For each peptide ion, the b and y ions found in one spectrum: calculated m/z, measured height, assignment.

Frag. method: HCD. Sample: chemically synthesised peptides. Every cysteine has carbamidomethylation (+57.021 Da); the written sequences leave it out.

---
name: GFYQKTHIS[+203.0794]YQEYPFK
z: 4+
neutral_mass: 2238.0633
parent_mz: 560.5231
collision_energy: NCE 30
peaks:
  - {mass: 147.113, I: 24, ion: "y1"}
  - {mass: 205.097, I: 36, ion: "b2"}
  - {mass: 294.181, I: 18, ion: "y2"}
  - {mass: 368.160, I: 19, ion: "b3"}
  - {mass: 391.234, I: 100, ion: "y3"}
  - {mass: 431.714, I: 52, ion: "b7^2"}
  - {mass: 488.256, I: 23, ion: "b8^2"}
  - {mass: 554.297, I: 37, ion: "y4"}
  - {mass: 678.998, I: 15, ion: "y14^3"}
  - {mass: 683.340, I: 24, ion: "y5"}
  - {mass: 725.362, I: 5, ion: "b6"}
  - {mass: 811.398, I: 15, ion: "y6"}
  - {mass: 862.421, I: 40, ion: "b7"}
  - {mass: 974.462, I: 31, ion: "y7"}

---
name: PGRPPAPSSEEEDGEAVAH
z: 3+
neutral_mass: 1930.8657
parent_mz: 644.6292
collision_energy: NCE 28
peaks:
  - {mass: 156.077, I: 78, ion: "y1"}
  - {mass: 227.114, I: 76, ion: "y2"}
  - {mass: 288.666, I: 10, ion: "b6^2"}
  - {mass: 311.183, I: 21, ion: "b3"}
  - {mass: 326.182, I: 19, ion: "y3"}
  - {mass: 337.193, I: 28, ion: "b7^2"}
  - {mass: 380.709, I: 20, ion: "b8^2"}
  - {mass: 397.219, I: 31, ion: "y4"}
  - {mass: 424.225, I: 24, ion: "b9^2"}
  - {mass: 488.746, I: 62, ion: "b10^2"}
  - {mass: 553.267, I: 67, ion: "b11^2"}
  - {mass: 576.325, I: 100, ion: "b6"}
  - {mass: 583.283, I: 53, ion: "y6"}
  - {mass: 617.789, I: 37, ion: "b12^2"}
  - {mass: 675.302, I: 39, ion: "b13^2"}
  - {mass: 678.781, I: 33, ion: "y13^2"}
  - {mass: 698.310, I: 63, ion: "y7"}
  - {mass: 760.410, I: 20, ion: "b8"}
  - {mass: 803.853, I: 26, ion: "b16^2"}
  - {mass: 827.353, I: 43, ion: "y8"}
  - {mass: 888.905, I: 10, ion: "b18^2"}
  - {mass: 889.403, I: 21, ion: "y17^2"}
  - {mass: 917.914, I: 9, ion: "y18^2"}
  - {mass: 956.396, I: 38, ion: "y9"}
  - {mass: 976.485, I: 25, ion: "b10"}
  - {mass: 1085.438, I: 10, ion: "y10"}
  - {mass: 1105.527, I: 13, ion: "b11"}

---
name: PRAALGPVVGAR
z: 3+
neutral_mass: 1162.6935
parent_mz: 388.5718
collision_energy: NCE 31
peaks:
  - {mass: 175.119, I: 19, ion: "y1"}
  - {mass: 201.627, I: 2, ion: "y4^2"}
  - {mass: 246.156, I: 3, ion: "y2"}
  - {mass: 254.161, I: 3, ion: "b2"}
  - {mass: 283.674, I: 2, ion: "b6^2"}
  - {mass: 299.687, I: 8, ion: "y6^2"}
  - {mass: 303.178, I: 47, ion: "y3"}
  - {mass: 332.200, I: 9, ion: "b7^2"}
  - {mass: 396.235, I: 12, ion: "b4"}
  - {mass: 402.246, I: 84, ion: "y4"}
  - {mass: 501.314, I: 31, ion: "y5"}
  - {mass: 509.319, I: 8, ion: "b5"}
  - {mass: 566.341, I: 100, ion: "b6"}
  - {mass: 598.367, I: 8, ion: "y6"}
  - {mass: 655.389, I: 3, ion: "y7"}
  - {mass: 663.394, I: 1, ion: "b7"}
  - {mass: 762.462, I: 11, ion: "b8"}

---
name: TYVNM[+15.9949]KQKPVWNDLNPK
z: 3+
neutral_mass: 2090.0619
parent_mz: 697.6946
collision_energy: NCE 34
peaks:
  - {mass: 147.113, I: 22, ion: "y1"}
  - {mass: 244.166, I: 100, ion: "y2"}
  - {mass: 265.118, I: 95, ion: "b2"}
  - {mass: 358.208, I: 24, ion: "y3"}
  - {mass: 364.187, I: 5, ion: "b3"}
  - {mass: 471.293, I: 24, ion: "y4"}
  - {mass: 541.785, I: 14, ion: "y9^2"}
  - {mass: 586.320, I: 8, ion: "y5"}
  - {mass: 605.833, I: 5, ion: "y10^2"}
  - {mass: 700.362, I: 32, ion: "y6"}
  - {mass: 753.382, I: 5, ion: "b12^2"}
  - {mass: 807.427, I: 5, ion: "y13^2"}
  - {mass: 810.896, I: 8, ion: "b13^2"}
  - {mass: 864.448, I: 22, ion: "y14^2"}
  - {mass: 886.442, I: 49, ion: "y7"}
  - {mass: 913.983, I: 14, ion: "y15^2"}
  - {mass: 985.510, I: 11, ion: "y8"}
  - {mass: 1082.563, I: 59, ion: "y9"}
  - {mass: 1205.635, I: 5, ion: "b10"}
  - {mass: 1210.658, I: 8, ion: "y10"}
  - {mass: 1338.716, I: 5, ion: "y11"}

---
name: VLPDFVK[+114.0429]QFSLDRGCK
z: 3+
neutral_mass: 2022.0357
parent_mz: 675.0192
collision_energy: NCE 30
peaks:
  - {mass: 147.113, I: 4, ion: "y1"}
  - {mass: 213.160, I: 14, ion: "b2"}
  - {mass: 260.637, I: 2, ion: "y4^2"}
  - {mass: 364.165, I: 2, ion: "y3"}
  - {mass: 418.208, I: 2, ion: "y7^2"}
  - {mass: 491.742, I: 2, ion: "y8^2"}
  - {mass: 520.266, I: 7, ion: "y4"}
  - {mass: 555.772, I: 2, ion: "y9^2"}
  - {mass: 635.293, I: 4, ion: "y5"}
  - {mass: 676.841, I: 14, ion: "y10^2"}
  - {mass: 726.375, I: 9, ion: "y11^2"}
  - {mass: 748.377, I: 5, ion: "y6"}
  - {mass: 799.909, I: 23, ion: "y12^2"}
  - {mass: 835.409, I: 11, ion: "y7"}
  - {mass: 857.422, I: 22, ion: "y13^2"}
  - {mass: 905.949, I: 100, ion: "y14^2"}
  - {mass: 962.491, I: 3, ion: "y15^2"}
  - {mass: 982.477, I: 9, ion: "y8"}
  - {mass: 1110.536, I: 7, ion: "y9"}
  - {mass: 1352.674, I: 3, ion: "y10"}

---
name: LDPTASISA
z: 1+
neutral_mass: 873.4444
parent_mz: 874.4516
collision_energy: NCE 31
peaks:
  - {mass: 177.087, I: 13, ion: "y2"}
  - {mass: 229.118, I: 9, ion: "b2"}
  - {mass: 290.171, I: 7, ion: "y3"}
  - {mass: 326.171, I: 6, ion: "b3"}
  - {mass: 377.203, I: 3, ion: "y4"}
  - {mass: 427.219, I: 16, ion: "b4"}
  - {mass: 448.240, I: 6, ion: "y5"}
  - {mass: 498.256, I: 76, ion: "b5"}
  - {mass: 585.288, I: 100, ion: "b6"}
  - {mass: 646.341, I: 67, ion: "y7"}
  - {mass: 698.372, I: 54, ion: "b7"}
  - {mass: 761.368, I: 1, ion: "y8"}
  - {mass: 785.404, I: 14, ion: "b8"}

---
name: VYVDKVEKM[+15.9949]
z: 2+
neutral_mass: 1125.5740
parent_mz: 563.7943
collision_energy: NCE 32
peaks:
  - {mass: 166.053, I: 41, ion: "y1"}
  - {mass: 263.139, I: 100, ion: "b2"}
  - {mass: 294.148, I: 27, ion: "y2"}
  - {mass: 325.681, I: 5, ion: "y5^2"}
  - {mass: 362.207, I: 7, ion: "b3"}
  - {mass: 383.194, I: 9, ion: "y6^2"}
  - {mass: 423.191, I: 23, ion: "y3"}
  - {mass: 432.728, I: 34, ion: "y7^2"}
  - {mass: 477.234, I: 5, ion: "b4"}
  - {mass: 514.260, I: 70, ion: "y8^2"}
  - {mass: 522.259, I: 22, ion: "y4"}
  - {mass: 605.329, I: 12, ion: "b5"}
  - {mass: 650.354, I: 25, ion: "y5"}
  - {mass: 704.398, I: 11, ion: "b6"}
  - {mass: 765.381, I: 59, ion: "y6"}
  - {mass: 833.440, I: 8, ion: "b7"}
  - {mass: 864.450, I: 86, ion: "y7"}
  - {mass: 961.535, I: 4, ion: "b8"}
  - {mass: 1027.513, I: 20, ion: "y8"}

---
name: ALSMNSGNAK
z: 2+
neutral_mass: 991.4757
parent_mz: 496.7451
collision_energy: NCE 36
peaks:
  - {mass: 147.113, I: 43, ion: "y1"}
  - {mass: 185.128, I: 69, ion: "b2"}
  - {mass: 218.150, I: 19, ion: "y2"}
  - {mass: 272.160, I: 20, ion: "b3"}
  - {mass: 332.193, I: 25, ion: "y3"}
  - {mass: 389.214, I: 29, ion: "y4"}
  - {mass: 476.246, I: 43, ion: "y5"}
  - {mass: 590.289, I: 53, ion: "y6"}
  - {mass: 721.330, I: 27, ion: "y7"}
  - {mass: 808.362, I: 100, ion: "y8"}

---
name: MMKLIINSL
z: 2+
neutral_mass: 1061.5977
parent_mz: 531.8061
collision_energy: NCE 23
peaks:
  - {mass: 132.102, I: 30, ion: "y1"}
  - {mass: 219.134, I: 100, ion: "y2"}
  - {mass: 263.088, I: 30, ion: "b2"}
  - {mass: 333.177, I: 48, ion: "y3"}
  - {mass: 365.721, I: 2, ion: "b6^2"}
  - {mass: 391.183, I: 12, ion: "b3"}
  - {mass: 422.743, I: 14, ion: "b7^2"}
  - {mass: 446.261, I: 39, ion: "y4"}
  - {mass: 466.259, I: 39, ion: "b8^2"}
  - {mass: 504.267, I: 34, ion: "b4"}
  - {mass: 559.345, I: 10, ion: "y5"}
  - {mass: 617.351, I: 89, ion: "b5"}
  - {mass: 672.429, I: 9, ion: "y6"}
  - {mass: 730.435, I: 78, ion: "b6"}
  - {mass: 800.524, I: 63, ion: "y7"}
  - {mass: 844.478, I: 52, ion: "b7"}

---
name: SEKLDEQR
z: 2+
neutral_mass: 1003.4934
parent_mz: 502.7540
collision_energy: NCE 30
peaks:
  - {mass: 175.119, I: 27, ion: "y1"}
  - {mass: 217.082, I: 19, ion: "b2"}
  - {mass: 303.178, I: 25, ion: "y2"}
  - {mass: 345.177, I: 6, ion: "b3"}
  - {mass: 394.717, I: 81, ion: "y6^2"}
  - {mass: 432.220, I: 21, ion: "y3"}
  - {mass: 458.261, I: 17, ion: "b4"}
  - {mass: 459.238, I: 10, ion: "y7^2"}
  - {mass: 547.247, I: 71, ion: "y4"}
  - {mass: 660.331, I: 100, ion: "y5"}
  - {mass: 702.330, I: 4, ion: "b6"}
  - {mass: 788.426, I: 46, ion: "y6"}

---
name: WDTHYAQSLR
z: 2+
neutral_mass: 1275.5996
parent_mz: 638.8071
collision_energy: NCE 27
peaks:
  - {mass: 175.119, I: 12, ion: "y1"}
  - {mass: 302.114, I: 12, ion: "b2"}
  - {mass: 375.235, I: 9, ion: "y3"}
  - {mass: 403.161, I: 6, ion: "b3"}
  - {mass: 437.730, I: 42, ion: "y7^2"}
  - {mass: 488.254, I: 100, ion: "y8^2"}
  - {mass: 503.294, I: 12, ion: "y4"}
  - {mass: 540.220, I: 15, ion: "b4"}
  - {mass: 545.767, I: 30, ion: "y9^2"}
  - {mass: 574.331, I: 58, ion: "y5"}
  - {mass: 703.283, I: 15, ion: "b5"}
  - {mass: 737.394, I: 82, ion: "y6"}
  - {mass: 774.321, I: 6, ion: "b6"}
  - {mass: 874.453, I: 24, ion: "y7"}
  - {mass: 902.379, I: 3, ion: "b7"}
  - {mass: 975.501, I: 18, ion: "y8"}
  - {mass: 1090.528, I: 9, ion: "y9"}